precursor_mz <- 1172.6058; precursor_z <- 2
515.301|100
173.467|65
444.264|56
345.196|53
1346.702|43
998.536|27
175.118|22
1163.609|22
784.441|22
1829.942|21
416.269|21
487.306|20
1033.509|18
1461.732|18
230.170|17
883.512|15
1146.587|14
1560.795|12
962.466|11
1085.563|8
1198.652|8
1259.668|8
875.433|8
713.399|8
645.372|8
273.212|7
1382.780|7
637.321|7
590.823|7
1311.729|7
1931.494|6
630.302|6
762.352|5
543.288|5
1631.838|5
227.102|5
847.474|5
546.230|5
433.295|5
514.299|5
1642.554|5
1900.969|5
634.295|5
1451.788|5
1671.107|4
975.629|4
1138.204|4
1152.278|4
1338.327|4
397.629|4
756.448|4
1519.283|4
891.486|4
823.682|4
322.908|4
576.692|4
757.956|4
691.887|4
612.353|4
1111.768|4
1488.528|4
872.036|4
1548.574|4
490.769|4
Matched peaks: 175.12 is y1 | 230.17 is whole tag | 345.20 is b1 | 416.27 is a2 | 444.26 is b2 | 487.31 is a3 | 515.30 is b3 | 546.23 is y4-17 | 612.35 is b4 | 634.30 is y5 | 713.40 is b5 | 756.45 is a6 | 762.35 is y6 | 784.44 is b6 | 875.43 is y7 | 883.51 is b7 | 962.47 is y8 | 998.54 is b8 | 1033.51 is y9 | 1085.56 is b9 | 1146.59 is y10 | 1163.61 is p-18^2 | 1198.65 is b10 | 1259.67 is y11 | 1311.73 is b11 | 1346.70 is y12 | 1382.78 is b12 | 1451.79 is b13-18 | 1461.73 is y13 | 1560.80 is y14 | 1631.84 is y15 | 1829.94 is y17 | 1900.97 is y18
Peptide call: [TMT6plex]-DVAPTAVDSLLASLQAWSDR
Estimated confidence: 0.90
Chemical formula: C100[13C]4H167N26[15N]O34
Theoretical neutral mass: 2343.2273 Da
Mass error: -12.9 ppm
Matched intensity: 74%
Bond coverage: 16 of 19
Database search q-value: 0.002
From protein: Putative COP9 signalosome protein (CTHT_0059120, G0SD66)
Protein positions: 166-185
Species: Chaetomium thermophilum
Order taken from the database: A16-D19

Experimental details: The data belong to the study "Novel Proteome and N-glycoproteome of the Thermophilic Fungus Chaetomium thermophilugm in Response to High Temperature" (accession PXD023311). Sample: Thermochaetoides thermophila. Conditions of this sample: strain: CGMCC 3.17990; material: mycelium; medium: CCM medium; time: 3 days growth; temperature: 30, 50 and 55 °C mixed in one TMT set; fraction: 12. Cleavage enzyme: trypsin. These are HCD spectra acquired on Q Exactive Plus.